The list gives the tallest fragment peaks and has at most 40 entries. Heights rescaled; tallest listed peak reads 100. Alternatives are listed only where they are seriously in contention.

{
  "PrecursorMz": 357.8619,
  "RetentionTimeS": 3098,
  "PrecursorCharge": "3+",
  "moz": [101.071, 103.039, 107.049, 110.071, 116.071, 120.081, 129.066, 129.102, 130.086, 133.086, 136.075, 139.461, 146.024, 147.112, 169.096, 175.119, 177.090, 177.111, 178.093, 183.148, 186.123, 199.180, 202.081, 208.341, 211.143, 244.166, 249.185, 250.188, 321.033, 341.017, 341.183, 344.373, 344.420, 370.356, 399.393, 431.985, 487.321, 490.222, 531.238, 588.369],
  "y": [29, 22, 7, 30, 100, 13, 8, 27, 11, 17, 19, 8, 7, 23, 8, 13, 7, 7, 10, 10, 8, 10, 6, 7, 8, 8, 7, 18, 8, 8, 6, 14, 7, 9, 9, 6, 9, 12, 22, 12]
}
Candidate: HQQHLAQLP, probability 35%
Precursor neutral mass: 1070.564 Da
What each peak is: immonium Q = 101.07, immonium H = 110.07, y1 = 116.07, y2-H2O = 211.14, b4 = 531.24

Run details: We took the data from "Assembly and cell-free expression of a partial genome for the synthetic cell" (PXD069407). Experimental condition: material: cell-free expression reaction (PURE system); time: 16 h at 37 °C; extract: tryptic digest. Digestion of the proteins employed trypsin. Analysis was carried out on Q Exactive.